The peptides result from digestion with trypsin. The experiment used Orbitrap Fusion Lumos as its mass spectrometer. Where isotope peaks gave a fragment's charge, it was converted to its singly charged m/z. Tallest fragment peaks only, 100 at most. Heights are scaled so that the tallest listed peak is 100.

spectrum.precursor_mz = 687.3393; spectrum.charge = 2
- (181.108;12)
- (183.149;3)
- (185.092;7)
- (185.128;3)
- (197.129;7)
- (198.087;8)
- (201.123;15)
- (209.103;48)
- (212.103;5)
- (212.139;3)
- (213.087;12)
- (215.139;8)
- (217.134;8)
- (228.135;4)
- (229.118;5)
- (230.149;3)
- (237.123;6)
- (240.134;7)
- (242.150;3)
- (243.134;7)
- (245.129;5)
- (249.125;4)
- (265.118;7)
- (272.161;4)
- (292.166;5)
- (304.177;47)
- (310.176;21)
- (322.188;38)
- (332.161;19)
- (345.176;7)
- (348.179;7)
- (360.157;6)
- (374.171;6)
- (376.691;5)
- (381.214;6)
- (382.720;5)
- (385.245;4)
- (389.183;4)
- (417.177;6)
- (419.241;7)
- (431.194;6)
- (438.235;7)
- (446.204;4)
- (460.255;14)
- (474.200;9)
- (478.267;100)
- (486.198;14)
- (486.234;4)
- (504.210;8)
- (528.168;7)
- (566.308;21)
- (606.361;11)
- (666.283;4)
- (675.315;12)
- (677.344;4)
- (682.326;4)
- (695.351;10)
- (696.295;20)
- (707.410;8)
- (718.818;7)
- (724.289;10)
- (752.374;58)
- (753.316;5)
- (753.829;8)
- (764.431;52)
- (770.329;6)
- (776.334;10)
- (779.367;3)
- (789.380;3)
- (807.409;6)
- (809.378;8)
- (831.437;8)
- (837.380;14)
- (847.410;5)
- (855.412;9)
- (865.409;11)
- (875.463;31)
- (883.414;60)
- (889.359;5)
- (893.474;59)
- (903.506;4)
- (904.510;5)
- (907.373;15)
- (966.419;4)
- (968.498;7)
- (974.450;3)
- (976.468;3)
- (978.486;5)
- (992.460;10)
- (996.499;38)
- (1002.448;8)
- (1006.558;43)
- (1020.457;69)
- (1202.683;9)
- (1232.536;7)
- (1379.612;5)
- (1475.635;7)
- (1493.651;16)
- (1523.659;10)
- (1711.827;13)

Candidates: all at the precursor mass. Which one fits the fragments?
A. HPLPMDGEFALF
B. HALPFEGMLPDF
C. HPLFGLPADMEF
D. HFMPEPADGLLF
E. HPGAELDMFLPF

Choice B (HALPFEGMLPDF). Tally of matched b and y ions: 0 for A, 10 for B, 0 for C, 0 for D and 0 for E.

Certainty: 90%
Fragment annotation:
209.103 → b2
322.188 → b3
419.241 → b4
566.308 → b5
695.351 → b6
348.179 → b6 2+
752.374 → b7
376.691 → b7 2+
883.414 → b8
996.499 → b9
360.157 → y3-H2O
304.177 → b3-H2O
677.344 → b6-H2O
865.409 → b8-H2O
978.486 → b9-H2O
181.108 → a2
968.498 → a9
374.171 → int(PFE)
431.194 → int(PFEG)
675.315 → int(PFEGML)